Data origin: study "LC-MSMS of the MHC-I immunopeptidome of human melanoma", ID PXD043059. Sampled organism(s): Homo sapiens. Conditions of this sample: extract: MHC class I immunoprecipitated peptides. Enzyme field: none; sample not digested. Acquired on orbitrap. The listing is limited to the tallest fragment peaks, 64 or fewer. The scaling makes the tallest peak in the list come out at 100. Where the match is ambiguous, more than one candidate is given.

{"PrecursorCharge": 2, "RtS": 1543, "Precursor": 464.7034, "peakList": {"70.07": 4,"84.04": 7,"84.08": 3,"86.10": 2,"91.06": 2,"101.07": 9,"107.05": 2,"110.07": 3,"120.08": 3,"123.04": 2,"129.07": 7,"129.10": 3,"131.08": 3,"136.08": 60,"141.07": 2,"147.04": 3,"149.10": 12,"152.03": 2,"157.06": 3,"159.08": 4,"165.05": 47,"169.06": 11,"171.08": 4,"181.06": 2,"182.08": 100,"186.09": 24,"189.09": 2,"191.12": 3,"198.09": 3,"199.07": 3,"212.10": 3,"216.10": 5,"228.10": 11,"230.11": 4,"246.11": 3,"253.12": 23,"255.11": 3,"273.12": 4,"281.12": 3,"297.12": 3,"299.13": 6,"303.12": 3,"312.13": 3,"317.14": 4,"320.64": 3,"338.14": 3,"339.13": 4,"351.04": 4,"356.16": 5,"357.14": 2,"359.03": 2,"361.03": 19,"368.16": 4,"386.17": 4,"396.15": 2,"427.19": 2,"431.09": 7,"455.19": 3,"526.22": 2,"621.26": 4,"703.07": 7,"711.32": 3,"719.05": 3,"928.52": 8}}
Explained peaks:
182.08,y1
136.08,imm Y
186.09,b2
253.12,y2
169.06,b2-NH3
228.10,internal SSA-H2O
101.07,imm Q
84.04,imm Q-NH3
299.13,internal QST-H2O
216.10,internal QS
356.16,b4-H2O
273.12,b3
159.08,internal SA
317.14,internal QST
171.08,internal ST-H2O
230.11,internal TQ
246.11,internal SSA
198.09,internal QS-H2O
212.10,internal TQ-H2O
255.11,b3-H2O
131.08,internal SA-CO
427.19,y4
189.09,internal ST
357.14,b4-NH3
141.07,internal SA-H2O
Possible peptides: {"GQSTQSSAY": "99%"}
Modified residues: none; Formula: C37H57N11O17; Calculated mass: 927.3934 Da; Precursor mass error: -1.2 ppm; Explained intensity: 60%; Bonds covered: 5 of 8; Residues whose order the peaks leave open: G1-Q2, T4-Q5